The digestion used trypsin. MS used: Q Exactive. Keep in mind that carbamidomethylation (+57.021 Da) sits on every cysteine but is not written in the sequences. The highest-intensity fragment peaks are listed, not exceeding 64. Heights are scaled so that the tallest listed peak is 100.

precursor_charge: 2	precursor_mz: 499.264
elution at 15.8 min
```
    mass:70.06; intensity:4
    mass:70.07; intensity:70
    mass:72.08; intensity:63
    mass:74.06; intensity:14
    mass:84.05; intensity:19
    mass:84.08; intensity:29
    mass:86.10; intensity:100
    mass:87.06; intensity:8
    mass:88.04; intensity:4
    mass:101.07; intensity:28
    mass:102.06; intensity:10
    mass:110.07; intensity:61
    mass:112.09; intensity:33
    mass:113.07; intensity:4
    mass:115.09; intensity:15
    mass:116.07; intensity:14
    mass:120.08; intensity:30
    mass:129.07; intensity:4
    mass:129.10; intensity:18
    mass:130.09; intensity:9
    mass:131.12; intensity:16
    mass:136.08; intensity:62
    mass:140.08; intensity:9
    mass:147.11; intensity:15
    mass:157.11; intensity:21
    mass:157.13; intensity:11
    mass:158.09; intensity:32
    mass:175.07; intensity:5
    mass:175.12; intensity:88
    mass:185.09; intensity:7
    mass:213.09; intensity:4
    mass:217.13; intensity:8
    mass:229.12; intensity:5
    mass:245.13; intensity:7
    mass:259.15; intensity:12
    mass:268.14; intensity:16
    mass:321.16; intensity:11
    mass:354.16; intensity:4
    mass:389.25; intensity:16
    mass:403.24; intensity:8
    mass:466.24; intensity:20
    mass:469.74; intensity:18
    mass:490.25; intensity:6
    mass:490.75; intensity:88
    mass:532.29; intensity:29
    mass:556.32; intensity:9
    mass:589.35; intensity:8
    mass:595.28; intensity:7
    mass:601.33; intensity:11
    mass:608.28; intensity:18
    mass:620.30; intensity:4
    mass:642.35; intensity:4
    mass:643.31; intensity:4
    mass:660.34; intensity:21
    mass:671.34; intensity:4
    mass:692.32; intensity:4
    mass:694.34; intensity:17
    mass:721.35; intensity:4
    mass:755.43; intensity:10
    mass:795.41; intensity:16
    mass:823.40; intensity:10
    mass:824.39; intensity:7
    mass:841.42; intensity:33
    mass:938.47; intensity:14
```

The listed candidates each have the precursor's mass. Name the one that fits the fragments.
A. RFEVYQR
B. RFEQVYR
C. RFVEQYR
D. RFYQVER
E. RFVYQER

(C)
The matched b and y ions number 6 for A, 5 for B, 9 for C, 4 for D and 6 for E.

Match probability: 0.99
Peak identities: 175.12 (y_1), 466.24 (y_3), 595.28 (y_4), 694.34 (y_5), 841.42 (y_6), 403.24 (b_3), 532.29 (b_4), 660.34 (b_5), 823.40 (b_6), 157.11 (y_1-18), 158.09 (y_1-17), 321.16 (y_2-17), 824.39 (y_6-17), 642.35 (b_5-18), 643.31 (b_5-17), 795.41 (a_6), 490.25 (precursor-18^2), 490.75 (precursor-17^2), 229.12 (int(VE)), 72.08 (imm. V), 84.05 (imm. E-18), 101.07 (imm. Q), 102.06 (imm. E), 112.09 (imm. R-17), 120.08 (imm. F), 136.08 (imm. Y)